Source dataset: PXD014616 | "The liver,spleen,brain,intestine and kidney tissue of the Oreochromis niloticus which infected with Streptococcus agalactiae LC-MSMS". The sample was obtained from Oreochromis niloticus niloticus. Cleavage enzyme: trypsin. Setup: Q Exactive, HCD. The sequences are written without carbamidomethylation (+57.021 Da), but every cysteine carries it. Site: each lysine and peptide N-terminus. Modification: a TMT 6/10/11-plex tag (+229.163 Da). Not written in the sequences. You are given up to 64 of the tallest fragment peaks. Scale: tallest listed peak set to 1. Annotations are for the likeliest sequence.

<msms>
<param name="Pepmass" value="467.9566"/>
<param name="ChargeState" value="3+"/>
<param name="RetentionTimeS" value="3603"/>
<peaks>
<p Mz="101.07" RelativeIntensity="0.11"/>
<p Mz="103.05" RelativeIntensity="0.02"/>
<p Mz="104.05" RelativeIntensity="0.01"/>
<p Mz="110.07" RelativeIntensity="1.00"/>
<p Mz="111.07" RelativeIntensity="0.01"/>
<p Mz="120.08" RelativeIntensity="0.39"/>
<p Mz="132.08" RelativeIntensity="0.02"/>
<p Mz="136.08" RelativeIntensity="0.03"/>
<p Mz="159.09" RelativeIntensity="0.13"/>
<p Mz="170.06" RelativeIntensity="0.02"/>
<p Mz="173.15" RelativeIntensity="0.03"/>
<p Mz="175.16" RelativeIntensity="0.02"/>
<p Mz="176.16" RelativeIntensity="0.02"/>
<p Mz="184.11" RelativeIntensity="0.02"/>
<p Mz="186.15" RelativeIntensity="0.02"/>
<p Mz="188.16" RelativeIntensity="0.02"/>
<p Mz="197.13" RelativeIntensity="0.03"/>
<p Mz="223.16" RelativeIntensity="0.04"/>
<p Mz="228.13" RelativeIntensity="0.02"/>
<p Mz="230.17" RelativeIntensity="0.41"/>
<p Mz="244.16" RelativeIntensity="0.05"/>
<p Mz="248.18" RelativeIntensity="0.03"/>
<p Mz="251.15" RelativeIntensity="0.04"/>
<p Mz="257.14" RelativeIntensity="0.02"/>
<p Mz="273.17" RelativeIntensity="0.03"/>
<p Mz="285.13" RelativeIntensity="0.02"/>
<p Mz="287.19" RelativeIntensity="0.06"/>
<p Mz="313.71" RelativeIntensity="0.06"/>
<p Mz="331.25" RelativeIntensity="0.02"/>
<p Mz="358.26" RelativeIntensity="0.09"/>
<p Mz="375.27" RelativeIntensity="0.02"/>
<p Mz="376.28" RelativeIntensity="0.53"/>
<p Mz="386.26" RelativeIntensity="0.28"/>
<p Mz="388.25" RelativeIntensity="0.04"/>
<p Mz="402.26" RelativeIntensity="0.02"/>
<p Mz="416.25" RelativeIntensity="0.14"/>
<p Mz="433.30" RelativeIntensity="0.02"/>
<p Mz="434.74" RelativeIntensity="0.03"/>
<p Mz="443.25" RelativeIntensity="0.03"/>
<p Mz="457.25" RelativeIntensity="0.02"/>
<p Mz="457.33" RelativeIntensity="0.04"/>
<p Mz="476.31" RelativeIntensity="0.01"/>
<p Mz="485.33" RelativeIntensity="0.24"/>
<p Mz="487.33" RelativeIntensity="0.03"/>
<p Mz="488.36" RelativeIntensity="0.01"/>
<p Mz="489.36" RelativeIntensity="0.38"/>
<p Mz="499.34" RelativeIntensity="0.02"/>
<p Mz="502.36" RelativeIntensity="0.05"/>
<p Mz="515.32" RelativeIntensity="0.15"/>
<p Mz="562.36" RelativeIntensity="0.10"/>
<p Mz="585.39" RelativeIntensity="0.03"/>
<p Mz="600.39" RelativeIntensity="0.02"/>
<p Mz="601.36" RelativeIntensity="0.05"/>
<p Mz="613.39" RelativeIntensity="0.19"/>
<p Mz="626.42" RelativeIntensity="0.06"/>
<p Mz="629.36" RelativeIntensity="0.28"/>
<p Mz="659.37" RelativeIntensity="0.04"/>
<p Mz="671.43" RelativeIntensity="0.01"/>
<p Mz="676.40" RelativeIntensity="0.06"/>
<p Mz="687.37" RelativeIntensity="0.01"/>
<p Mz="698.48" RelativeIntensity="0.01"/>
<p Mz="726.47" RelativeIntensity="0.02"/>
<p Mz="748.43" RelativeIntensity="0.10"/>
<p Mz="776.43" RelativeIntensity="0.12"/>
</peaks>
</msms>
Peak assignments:
m/z 376.28: y1 +K
m/z 489.36: y2 +L
m/z 626.42: y3 +H
m/z 313.71: y3^2+
m/z 416.25: b1 +W
m/z 515.32: b2 +V
m/z 629.36: b3 +N
m/z 776.43: b4 +F
m/z 457.25: b5^2+ +H
m/z 358.26: y1-H2O
m/z 388.25: a1
m/z 487.33: a2
m/z 601.36: a3
m/z 748.43: a4
m/z 223.16: HL-CO internal
m/z 251.15: HL internal
m/z 257.14: FH-CO internal
m/z 285.13: FH internal
m/z 110.07: imm. H
m/z 120.08: imm. F
m/z 159.09: imm. W
m/z 230.17: tag ion
Peptide call: WVNFHLK [0.80] or GVVQINWK [0.05]
Precursor neutral mass: 1400.848 Da